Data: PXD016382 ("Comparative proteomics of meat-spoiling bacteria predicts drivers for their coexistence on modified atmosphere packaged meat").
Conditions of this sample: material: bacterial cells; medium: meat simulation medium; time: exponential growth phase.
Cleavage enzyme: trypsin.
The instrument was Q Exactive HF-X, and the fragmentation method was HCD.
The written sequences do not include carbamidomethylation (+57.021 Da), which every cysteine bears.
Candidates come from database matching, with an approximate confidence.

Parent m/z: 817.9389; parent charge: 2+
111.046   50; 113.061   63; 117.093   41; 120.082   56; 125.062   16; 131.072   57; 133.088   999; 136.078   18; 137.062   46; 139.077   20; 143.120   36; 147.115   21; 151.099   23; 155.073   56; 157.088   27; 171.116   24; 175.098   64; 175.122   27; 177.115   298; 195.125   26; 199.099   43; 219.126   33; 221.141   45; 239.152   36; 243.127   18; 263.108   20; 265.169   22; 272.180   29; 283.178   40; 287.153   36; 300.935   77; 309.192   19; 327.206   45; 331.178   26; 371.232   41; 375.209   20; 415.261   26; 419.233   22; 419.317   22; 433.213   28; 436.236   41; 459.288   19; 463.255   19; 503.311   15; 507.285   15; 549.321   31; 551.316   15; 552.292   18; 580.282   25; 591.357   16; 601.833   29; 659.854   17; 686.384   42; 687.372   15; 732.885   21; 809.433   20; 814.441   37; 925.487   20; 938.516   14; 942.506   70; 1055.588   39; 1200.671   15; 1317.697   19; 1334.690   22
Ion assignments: y1 = 175.122 | y3 = 436.236 | y4 = 549.321 | y5 = 686.384 | y6 = 814.441 | y7 = 942.506 | y8 = 1055.588 | y9++ = 601.833 | y10 = 1317.697 | y11++ = 732.885 | b2 = 171.116 | b4 = 433.213 | b5 = 580.282 | a2 = 143.120 | a5 = 552.292 | Imm-F = 120.082
Proposed peptide: GLFDFIQQHLFNR (99%)
Modifications: none | Formula: C77H111N21O19 | Theoretical neutral mass: 1633.8365 Da | Mass error: +16.3 ppm | Share of listed intensity explained: 17% | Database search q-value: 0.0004 | Neutral mass: 1633.863 Da | Order not shown by the fragments: G1-L2, F11-N12